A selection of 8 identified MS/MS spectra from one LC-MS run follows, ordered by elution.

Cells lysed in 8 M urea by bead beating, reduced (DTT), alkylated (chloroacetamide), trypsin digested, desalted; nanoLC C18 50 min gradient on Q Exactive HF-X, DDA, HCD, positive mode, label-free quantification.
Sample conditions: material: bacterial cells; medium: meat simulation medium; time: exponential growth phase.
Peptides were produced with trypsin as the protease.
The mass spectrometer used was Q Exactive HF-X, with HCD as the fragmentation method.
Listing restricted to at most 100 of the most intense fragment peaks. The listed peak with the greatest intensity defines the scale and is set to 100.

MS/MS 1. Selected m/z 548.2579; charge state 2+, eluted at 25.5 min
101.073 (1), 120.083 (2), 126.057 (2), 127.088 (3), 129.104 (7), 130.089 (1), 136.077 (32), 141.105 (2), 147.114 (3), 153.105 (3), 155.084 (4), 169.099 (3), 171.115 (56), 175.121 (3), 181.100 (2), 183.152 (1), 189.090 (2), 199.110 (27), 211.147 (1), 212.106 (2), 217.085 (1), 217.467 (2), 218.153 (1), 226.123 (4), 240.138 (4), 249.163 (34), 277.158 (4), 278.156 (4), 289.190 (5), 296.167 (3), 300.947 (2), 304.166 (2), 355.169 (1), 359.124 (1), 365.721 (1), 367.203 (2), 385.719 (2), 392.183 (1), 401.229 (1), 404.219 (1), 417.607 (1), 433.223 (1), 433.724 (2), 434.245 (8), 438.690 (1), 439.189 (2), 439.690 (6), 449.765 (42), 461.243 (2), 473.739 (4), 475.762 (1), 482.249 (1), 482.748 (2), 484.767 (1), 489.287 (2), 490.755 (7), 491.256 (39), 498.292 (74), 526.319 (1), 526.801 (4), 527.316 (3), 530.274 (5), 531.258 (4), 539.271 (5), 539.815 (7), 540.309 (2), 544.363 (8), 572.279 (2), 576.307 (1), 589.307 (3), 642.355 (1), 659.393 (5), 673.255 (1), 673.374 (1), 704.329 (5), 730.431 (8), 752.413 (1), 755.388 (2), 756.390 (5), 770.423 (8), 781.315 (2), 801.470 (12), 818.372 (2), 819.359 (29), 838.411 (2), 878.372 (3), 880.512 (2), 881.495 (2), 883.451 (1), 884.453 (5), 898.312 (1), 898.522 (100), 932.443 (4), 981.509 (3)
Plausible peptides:
1. YIDDQGN[Deamidated]AAK (98%)
Explained peaks: 147.114 y1 +K, 218.153 y2 +A, 289.190 y3 +A, 404.219 y4 +N[Deamidated], 461.243 y5 +G, 589.307 y6 +Q, 704.329 y7 +D, 819.359 y8 +D, 932.443 y9 +I, 277.158 b2 +YI, 392.183 b3 +D, 878.372 b8, 129.104 y1-H2O, 130.089 y1-NH3, 572.279 y6-NH3, 249.163 a2, 101.073 Imm-Q, 136.077 Imm-Y

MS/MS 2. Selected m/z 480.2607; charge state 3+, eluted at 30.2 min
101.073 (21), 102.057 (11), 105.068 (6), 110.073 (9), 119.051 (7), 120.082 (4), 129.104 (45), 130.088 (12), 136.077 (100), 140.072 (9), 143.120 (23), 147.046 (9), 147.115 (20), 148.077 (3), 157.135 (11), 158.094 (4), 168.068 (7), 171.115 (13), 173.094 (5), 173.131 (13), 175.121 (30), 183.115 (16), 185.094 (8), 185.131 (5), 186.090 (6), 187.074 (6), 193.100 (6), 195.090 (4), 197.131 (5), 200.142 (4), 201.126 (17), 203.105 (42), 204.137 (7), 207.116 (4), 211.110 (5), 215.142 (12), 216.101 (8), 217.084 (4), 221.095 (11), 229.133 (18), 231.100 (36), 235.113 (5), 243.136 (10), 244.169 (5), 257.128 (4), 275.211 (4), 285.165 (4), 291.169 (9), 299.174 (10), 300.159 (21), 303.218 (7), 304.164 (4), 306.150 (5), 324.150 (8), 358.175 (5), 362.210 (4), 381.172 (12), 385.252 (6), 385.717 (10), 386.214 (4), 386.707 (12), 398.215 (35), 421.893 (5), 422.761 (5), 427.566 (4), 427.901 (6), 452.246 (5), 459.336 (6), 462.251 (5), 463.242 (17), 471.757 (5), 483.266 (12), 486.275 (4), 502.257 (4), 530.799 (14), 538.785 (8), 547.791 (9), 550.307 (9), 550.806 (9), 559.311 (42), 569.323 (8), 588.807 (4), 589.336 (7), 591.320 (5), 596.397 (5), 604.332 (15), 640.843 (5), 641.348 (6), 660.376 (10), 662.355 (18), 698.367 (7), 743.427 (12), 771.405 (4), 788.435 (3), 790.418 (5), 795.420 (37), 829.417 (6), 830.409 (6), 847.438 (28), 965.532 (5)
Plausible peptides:
1. TELEGLPEHEKR with an M+1 precursor (90%)
Explained peaks: 175.121 y1 +R, 303.218 y2 +K, 569.323 y4 +HE, 285.165 y4++, 698.367 y5 +E, 795.420 y6 +P, 398.215 y6++, 965.532 y8 +GL, 483.266 y8++, 547.791 y9++ +E, 604.332 y10++ +L, 231.100 b2 +TE, 158.094 y1-NH3, 538.785 y9-H2O++, 203.105 a2, 300.159 int LEG, 102.057 Imm-E, 110.073 Imm-H

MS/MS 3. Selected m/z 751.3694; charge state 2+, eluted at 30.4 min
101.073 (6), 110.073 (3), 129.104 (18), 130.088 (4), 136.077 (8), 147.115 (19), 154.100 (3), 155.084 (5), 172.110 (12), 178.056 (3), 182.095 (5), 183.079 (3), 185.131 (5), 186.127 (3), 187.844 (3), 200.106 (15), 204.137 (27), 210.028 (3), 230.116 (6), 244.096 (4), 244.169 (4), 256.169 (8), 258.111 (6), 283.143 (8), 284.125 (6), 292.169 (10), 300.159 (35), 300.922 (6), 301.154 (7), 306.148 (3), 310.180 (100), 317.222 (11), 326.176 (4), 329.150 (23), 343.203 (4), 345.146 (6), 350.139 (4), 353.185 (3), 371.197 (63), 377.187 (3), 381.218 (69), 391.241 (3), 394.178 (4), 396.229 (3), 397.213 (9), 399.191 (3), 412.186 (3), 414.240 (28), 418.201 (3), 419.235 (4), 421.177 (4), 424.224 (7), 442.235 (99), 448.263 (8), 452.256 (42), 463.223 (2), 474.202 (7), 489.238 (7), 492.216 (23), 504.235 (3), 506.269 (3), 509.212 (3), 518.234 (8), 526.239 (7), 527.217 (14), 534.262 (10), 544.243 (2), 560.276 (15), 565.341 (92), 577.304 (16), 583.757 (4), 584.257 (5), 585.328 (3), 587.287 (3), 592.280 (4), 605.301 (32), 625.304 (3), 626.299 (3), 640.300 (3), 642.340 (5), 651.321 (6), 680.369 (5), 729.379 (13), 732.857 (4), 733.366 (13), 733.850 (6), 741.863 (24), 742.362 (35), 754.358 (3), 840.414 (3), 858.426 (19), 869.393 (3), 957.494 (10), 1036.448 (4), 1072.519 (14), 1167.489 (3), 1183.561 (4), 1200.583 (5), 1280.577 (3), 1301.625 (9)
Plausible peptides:
1. QATQDVESGHMIGK with an M+1 precursor (99%)
Explained peaks: 147.115 y1 +K, 204.137 y2 +G, 317.222 y3 +I, 448.263 y4 +M, 585.328 y5 +H, 642.340 y6 +G, 729.379 y7 +S, 858.426 y8 +E, 957.494 y9 +V, 1072.519 y10 +D, 1200.583 y11 +Q, 1301.625 y12 +T, 651.321 y12++, 200.106 b2 +QA, 301.154 b3 +T, 544.243 b5 +QD, 129.104 y1-H2O, 130.088 y1-NH3, 186.127 y2-H2O, 840.414 y8-H2O, 1183.561 y11-NH3, 592.280 y11-NH3++, 182.095 b2-H2O, 183.079 b2-NH3, 283.143 b3-H2O, 284.125 b3-NH3, 412.186 b4-NH3, 526.239 b5-H2O, 527.217 b5-NH3, 625.304 b6-H2O, 1036.448 b10-NH3, 518.234 b10-H2O++, 1167.489 b11-NH3, 583.757 b11-H2O++, 1280.577 b12-NH3, 640.300 b12-H2O++, 101.073 a1, 172.110 a2, 741.863 precursor-H2O++, 742.362 precursor-NH3++, 345.146 int TQD, 110.073 Imm-H, 584.257 b11-H2O++ isotope

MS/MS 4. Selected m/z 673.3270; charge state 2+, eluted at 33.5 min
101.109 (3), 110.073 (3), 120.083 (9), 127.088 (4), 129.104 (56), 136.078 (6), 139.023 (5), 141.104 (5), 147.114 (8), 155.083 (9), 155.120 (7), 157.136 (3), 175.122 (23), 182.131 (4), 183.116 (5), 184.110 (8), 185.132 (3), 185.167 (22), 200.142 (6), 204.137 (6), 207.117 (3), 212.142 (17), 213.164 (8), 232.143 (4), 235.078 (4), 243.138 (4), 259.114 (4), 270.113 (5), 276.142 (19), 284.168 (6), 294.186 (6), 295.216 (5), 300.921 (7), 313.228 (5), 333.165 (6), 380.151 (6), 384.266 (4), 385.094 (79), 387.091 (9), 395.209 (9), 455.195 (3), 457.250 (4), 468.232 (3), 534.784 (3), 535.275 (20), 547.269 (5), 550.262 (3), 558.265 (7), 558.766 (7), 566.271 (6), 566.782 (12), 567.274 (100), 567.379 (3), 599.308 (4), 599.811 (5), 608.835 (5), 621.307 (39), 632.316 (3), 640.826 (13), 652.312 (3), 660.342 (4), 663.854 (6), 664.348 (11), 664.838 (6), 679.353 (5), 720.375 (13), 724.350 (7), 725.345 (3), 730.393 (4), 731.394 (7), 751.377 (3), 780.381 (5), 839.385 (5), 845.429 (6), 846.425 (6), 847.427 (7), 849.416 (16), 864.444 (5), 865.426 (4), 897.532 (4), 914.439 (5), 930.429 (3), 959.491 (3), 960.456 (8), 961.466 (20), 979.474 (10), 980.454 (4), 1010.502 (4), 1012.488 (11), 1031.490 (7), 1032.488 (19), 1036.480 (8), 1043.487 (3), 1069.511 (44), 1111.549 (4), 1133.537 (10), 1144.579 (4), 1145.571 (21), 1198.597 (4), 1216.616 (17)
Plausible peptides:
1. M[Oxidation]KGYEVPEYGR with an M+1 precursor (99%)
Explained peaks: 175.122 y1 +R, 232.143 y2 +G, 395.209 y3 +Y, 621.307 y5 +PE, 720.375 y6 +V, 849.416 y7 +E, 1012.488 y8 +Y, 1069.511 y9 +G, 599.308 y10++ +K, 276.142 b2 +M[Oxidation]K, 333.165 b3 +G, 724.350 b6 +YEV, 212.142 b2-CH4SO, 259.114 b2-NH3, 660.342 b6-CH4SO, 640.826 precursor-CH4SO++, 101.109 Imm-K, 136.078 Imm-Y, 599.811 y10++ isotope

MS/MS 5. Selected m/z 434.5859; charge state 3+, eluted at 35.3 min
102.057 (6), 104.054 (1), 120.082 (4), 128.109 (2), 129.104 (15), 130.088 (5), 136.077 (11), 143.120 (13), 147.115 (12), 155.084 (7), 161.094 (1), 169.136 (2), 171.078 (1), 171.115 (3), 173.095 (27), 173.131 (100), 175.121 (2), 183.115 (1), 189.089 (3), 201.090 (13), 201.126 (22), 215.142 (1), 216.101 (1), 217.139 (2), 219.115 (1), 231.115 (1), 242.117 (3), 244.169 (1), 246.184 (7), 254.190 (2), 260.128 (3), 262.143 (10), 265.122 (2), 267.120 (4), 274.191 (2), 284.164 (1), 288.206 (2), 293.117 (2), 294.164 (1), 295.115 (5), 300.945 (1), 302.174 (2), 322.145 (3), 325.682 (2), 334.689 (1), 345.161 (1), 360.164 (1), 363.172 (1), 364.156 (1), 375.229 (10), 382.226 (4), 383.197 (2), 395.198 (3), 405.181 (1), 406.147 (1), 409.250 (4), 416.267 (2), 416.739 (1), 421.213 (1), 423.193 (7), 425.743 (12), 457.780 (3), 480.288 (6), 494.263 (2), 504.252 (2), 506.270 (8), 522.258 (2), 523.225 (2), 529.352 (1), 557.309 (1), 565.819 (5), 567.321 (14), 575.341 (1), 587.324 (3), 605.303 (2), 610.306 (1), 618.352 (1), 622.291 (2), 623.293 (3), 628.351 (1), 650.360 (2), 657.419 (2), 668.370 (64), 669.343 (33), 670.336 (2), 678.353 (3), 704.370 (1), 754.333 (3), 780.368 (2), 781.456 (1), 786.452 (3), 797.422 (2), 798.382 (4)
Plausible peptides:
1. GLSEKEQLQIR with an M+1 precursor (85%)
Explained peaks: 175.121 y1 +R, 288.206 y2 +I, 416.267 y3 +Q, 529.352 y4 +L, 786.452 y6 +EQ, 457.780 y7++ +K, 565.819 y9++ +SE, 171.115 b2 +GL, 557.309 y9-NH3++, 143.120 a2, 102.057 Imm-E

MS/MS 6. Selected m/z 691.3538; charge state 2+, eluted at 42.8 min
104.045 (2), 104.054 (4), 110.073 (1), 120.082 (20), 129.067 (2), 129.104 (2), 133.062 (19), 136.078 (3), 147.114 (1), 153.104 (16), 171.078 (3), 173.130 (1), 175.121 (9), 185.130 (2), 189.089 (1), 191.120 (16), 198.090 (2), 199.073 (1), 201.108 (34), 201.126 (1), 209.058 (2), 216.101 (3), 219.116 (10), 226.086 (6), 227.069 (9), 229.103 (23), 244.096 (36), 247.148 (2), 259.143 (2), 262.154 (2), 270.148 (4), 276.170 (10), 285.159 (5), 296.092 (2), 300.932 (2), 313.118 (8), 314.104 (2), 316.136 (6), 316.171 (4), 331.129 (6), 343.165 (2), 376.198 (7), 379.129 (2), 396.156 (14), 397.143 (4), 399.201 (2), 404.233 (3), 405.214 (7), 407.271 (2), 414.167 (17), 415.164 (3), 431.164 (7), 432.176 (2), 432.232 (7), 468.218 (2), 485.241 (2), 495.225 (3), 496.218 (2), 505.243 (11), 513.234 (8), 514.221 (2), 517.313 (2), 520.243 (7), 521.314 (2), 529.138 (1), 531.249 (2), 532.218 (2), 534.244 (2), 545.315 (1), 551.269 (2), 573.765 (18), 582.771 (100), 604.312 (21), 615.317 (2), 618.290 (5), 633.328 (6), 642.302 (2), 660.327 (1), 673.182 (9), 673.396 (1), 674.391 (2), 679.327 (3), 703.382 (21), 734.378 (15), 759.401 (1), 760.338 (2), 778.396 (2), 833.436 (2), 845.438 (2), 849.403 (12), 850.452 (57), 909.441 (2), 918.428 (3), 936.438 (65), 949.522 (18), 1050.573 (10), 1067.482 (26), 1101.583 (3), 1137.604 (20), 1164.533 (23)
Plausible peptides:
1. DQSTVFVVENSR with an M+1 precursor (99%)
Explained peaks: 175.121 y1 +R, 262.154 y2 +S, 376.198 y3 +N, 505.243 y4 +E, 604.312 y5 +V, 703.382 y6 +V, 850.452 y7 +F, 949.522 y8 +V, 1050.573 y9 +T, 1137.604 y10 +S, 244.096 b2 +DQ, 331.129 b3 +S, 432.176 b4 +T, 531.249 b5 +V, 226.086 b2-H2O, 227.069 b2-NH3, 313.118 b3-H2O, 314.104 b3-NH3, 414.167 b4-H2O, 513.234 b5-H2O, 514.221 b5-NH3, 216.101 a2, 343.165 int VEN, 120.082 Imm-F

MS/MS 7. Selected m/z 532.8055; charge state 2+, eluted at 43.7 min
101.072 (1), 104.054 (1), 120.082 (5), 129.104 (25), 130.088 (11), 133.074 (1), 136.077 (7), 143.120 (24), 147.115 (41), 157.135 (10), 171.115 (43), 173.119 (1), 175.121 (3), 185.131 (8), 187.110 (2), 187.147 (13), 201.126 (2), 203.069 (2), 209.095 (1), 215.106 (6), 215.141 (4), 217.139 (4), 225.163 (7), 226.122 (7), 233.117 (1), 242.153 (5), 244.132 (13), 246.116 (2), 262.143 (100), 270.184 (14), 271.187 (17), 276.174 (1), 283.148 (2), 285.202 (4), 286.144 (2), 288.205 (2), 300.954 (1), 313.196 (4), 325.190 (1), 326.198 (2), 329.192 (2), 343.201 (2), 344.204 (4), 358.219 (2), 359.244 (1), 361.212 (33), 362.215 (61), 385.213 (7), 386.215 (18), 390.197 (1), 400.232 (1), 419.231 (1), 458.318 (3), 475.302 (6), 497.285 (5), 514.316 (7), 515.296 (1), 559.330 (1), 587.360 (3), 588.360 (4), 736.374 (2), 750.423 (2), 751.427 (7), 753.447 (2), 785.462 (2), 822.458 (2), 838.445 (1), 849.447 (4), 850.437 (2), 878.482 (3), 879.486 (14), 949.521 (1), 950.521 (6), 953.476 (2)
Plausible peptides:
1. LAGAYEVALR with an M+2 precursor (85%)
Explained peaks: 175.121 y1 +R, 288.205 y2 +L, 359.244 y3 +A, 458.318 y4 +V, 587.360 y5 +E, 750.423 y6 +Y, 878.482 y8 +GA, 949.521 y9 +A, 185.131 b2 +LA, 242.153 b3 +G, 157.135 a2, 136.077 Imm-Y, 588.360 y5 isotope, 751.427 y6 isotope, 879.486 y8 isotope, 950.521 y9 isotope

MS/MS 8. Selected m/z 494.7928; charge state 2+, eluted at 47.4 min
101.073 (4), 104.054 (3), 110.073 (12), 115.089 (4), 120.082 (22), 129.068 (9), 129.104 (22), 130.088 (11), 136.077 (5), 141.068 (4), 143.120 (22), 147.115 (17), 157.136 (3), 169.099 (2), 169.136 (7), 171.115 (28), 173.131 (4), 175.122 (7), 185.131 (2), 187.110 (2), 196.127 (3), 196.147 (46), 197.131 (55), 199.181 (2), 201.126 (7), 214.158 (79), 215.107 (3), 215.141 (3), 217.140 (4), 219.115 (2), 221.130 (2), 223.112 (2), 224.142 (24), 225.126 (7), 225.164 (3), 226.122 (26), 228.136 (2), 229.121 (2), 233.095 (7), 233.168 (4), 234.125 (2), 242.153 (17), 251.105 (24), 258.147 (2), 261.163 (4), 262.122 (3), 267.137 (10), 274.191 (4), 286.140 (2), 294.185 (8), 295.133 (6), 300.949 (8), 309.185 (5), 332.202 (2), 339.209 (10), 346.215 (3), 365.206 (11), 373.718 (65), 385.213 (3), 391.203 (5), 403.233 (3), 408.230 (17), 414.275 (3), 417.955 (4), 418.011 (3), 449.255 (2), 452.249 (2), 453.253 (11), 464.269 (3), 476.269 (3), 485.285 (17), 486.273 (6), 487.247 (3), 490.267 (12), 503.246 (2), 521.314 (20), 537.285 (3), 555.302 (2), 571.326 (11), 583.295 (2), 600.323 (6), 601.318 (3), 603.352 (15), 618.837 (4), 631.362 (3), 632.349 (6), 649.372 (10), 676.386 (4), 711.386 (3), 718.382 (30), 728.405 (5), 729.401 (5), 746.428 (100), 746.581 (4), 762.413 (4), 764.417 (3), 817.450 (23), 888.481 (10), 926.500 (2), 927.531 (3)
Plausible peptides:
1. QLPQINFK with an M+1 precursor (99%)
Explained peaks: 147.115 y1 +K, 294.185 y2 +F, 408.230 y3 +N, 521.314 y4 +I, 261.163 y4++, 649.372 y5 +Q, 746.428 y6 +P, 373.718 y6++, 242.153 b2 +QL, 339.209 b3 +P, 129.104 y1-H2O, 130.088 y1-NH3, 391.203 y3-NH3, 632.349 y5-NH3, 729.401 y6-NH3, 365.206 y6-NH3++, 224.142 b2-H2O, 225.126 b2-NH3, 449.255 b4-H2O, 676.386 b6-H2O, 101.073 a1, 214.158 a2, 485.285 precursor-H2O++, 226.122 int PQ, 228.136 int IN, 234.125 int NF-CO, 262.122 int NF, 453.253 int PQIN, 600.323 int PQINF, 120.082 Imm-F